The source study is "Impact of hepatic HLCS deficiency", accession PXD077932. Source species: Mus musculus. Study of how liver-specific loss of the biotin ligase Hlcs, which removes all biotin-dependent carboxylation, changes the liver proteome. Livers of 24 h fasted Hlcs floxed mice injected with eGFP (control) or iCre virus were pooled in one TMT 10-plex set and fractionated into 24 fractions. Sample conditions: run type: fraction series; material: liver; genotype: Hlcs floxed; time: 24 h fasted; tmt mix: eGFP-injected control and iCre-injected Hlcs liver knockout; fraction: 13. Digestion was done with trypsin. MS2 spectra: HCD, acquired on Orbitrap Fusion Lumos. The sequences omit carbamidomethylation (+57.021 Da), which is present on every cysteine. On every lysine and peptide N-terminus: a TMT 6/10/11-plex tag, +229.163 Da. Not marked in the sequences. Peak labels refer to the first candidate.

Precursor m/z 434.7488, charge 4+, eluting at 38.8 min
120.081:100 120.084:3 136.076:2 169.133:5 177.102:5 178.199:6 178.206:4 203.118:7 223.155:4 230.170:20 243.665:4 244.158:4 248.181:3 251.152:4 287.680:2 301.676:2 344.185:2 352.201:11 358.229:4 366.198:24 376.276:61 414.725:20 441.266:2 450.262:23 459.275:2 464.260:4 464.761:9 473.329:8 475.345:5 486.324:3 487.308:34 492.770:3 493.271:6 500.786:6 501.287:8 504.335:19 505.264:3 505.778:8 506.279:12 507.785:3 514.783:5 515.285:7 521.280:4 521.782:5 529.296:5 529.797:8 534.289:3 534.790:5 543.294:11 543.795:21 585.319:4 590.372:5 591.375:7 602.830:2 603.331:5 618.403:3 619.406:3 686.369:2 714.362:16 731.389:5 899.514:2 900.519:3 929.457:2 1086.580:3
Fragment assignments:
F immonium: 120.081
intact tag: 230.170
y2-NH3^2+: 244.158
b2^2+: 251.152
b3^2+: 301.676
b4^2+: 366.198
y1: 376.276
b5^2+: 414.725
b6^2+: 464.260
y2-H2O: 486.324
y2-NH3: 487.308
y2: 504.335
b7-H2O^2+: 505.778
b7^2+: 514.783
b8-H2O^2+: 534.289
b8^2+: 543.294
b3-NH3: 585.319
b4-NH3: 714.362
b4: 731.389
Putative IDs:
1) DRTEPVTGFQK (prob. 99%)
PTMs: only the fixed ones; Chemical formula: C71[13C]8H128N18[15N]2O23; Error: -0.5 ppm; Explained intensity: 59%; Backbone bonds with an ion: 9 of 10; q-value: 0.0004; Species: Mus musculus; Residues whose order the peaks leave open: D1-R2